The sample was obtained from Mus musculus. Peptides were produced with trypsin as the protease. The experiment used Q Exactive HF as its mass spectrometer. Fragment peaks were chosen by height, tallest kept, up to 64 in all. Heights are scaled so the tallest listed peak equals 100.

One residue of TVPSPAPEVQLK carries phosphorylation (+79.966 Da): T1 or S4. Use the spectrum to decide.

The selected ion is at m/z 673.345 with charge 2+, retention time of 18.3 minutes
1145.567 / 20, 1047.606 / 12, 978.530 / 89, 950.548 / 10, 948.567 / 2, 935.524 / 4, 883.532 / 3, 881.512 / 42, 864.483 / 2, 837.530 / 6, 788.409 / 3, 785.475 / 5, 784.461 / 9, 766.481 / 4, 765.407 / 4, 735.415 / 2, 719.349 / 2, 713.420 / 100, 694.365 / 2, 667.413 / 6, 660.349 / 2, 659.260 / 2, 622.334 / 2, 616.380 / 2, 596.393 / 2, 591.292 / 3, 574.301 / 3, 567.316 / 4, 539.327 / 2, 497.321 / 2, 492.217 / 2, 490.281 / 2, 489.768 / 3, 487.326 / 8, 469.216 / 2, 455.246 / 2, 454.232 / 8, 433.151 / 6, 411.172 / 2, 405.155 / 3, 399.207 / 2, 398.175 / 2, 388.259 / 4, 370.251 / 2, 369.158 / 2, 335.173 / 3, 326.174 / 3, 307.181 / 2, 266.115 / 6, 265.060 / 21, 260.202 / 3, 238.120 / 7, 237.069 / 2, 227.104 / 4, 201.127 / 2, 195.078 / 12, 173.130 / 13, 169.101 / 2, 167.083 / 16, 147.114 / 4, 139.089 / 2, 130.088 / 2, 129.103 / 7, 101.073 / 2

For b2+ at 201.127 and y10+ at 1145.567, S4 gives a match and placement on T1 gives none. The location is S4: TVPS[+79.9663]PAPEVQLK.

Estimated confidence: confident, 99%
Ions assigned: 101.073: immonium Q, 129.103: y1-H2O+, 130.088: y1-NH3+, 147.114: y1+, 173.130: a2+, 201.127: b2+, 227.104: int. PE, 260.202: y2+, 265.060: int. PS[+79.9663], 326.174: int. PEV, 388.259: y3+, 433.151: int. PS[+79.9663]PA, 454.232: int. PEVQ, 487.326: y4+, 567.316: int. PEVQL, 713.420: y6+, 784.461: y7+, 864.483: y8-NH3+, 881.512: y8+, 950.548: y9-H3PO4+, 1145.567: y10+